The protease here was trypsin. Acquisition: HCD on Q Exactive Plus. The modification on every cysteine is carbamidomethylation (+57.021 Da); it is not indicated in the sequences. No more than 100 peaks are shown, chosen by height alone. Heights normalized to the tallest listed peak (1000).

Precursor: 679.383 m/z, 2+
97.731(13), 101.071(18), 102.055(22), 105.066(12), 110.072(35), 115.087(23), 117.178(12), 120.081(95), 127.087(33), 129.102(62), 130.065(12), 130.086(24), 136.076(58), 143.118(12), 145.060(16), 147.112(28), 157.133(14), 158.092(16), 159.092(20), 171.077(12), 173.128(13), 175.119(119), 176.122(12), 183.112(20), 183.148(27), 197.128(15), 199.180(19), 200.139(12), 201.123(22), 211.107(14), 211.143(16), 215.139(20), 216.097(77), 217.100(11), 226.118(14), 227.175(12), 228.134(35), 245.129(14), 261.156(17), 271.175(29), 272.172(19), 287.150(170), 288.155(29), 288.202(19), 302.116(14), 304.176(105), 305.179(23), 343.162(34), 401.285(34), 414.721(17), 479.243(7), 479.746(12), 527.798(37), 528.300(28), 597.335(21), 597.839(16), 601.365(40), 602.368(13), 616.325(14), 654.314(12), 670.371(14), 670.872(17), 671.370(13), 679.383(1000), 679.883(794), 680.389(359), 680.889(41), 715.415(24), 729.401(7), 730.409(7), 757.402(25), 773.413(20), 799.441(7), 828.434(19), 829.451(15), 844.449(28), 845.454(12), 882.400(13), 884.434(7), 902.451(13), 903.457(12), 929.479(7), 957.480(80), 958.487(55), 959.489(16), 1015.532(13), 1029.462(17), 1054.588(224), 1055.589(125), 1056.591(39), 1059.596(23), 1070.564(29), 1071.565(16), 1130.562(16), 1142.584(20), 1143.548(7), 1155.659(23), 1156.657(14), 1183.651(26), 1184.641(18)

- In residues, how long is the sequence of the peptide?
  11 residues long.

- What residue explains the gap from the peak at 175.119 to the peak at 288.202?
  Between the peaks lies a gap of 113.083, matching leucine or isoleucine (L/I), for which the residue mass is 113.084.

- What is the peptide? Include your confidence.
  FRPLNEAEILR - very strong, 99%

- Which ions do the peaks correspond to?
  102.055 is immonium E, 120.081 is immonium F, 158.092 is y1-NH3, 175.119 is y1, 176.122 is y1 isotope, 183.148 is internal PL-CO, 199.180 is internal IL-CO, 211.143 is internal PL, 227.175 is internal IL, 271.175 is y2-NH3, 287.150 is b2-NH3, 288.155 is b2-NH3 isotope, 288.202 is y2, 304.176 is b2, 305.179 is b2 isotope, 401.285 is y3, 414.721 is b7++, 479.243 is b8++, 527.798 is y9++, 528.300 is y9++ isotope, 597.335 is y10-NH3++, 597.839 is y10-NH3++ isotope, 601.365 is y5, 602.368 is y5 isotope, 670.371 is precursor-H2O++, 670.872 is precursor-NH3++, 671.370 is precursor-NH3++ isotope, 679.383 is precursor++, 679.883 is precursor++ isotope, 680.389 is precursor++ 2nd isotope, 680.889 is precursor++ 3rd isotope, 729.401 is a6, 757.402 is b6, 828.434 is b7, 844.449 is y7, 845.454 is y7 isotope, 929.479 is a8, 957.480 is b8, 958.487 is b8 isotope, 959.489 is b8 2nd isotope, 1054.588 is y9, 1055.589 is y9 isotope, 1056.591 is y9 2nd isotope, 1070.564 is b9, 1071.565 is b9 isotope, 1183.651 is b10
Probable second peptide in the scan: LNDLEDALQQAK, 2+, precursor 679.35. Ions: 147.112 is y1, 228.134 is b2, 343.162 is b3, 773.413 is y7, 884.434 is b8, 902.451 is y8, 1130.562 is y10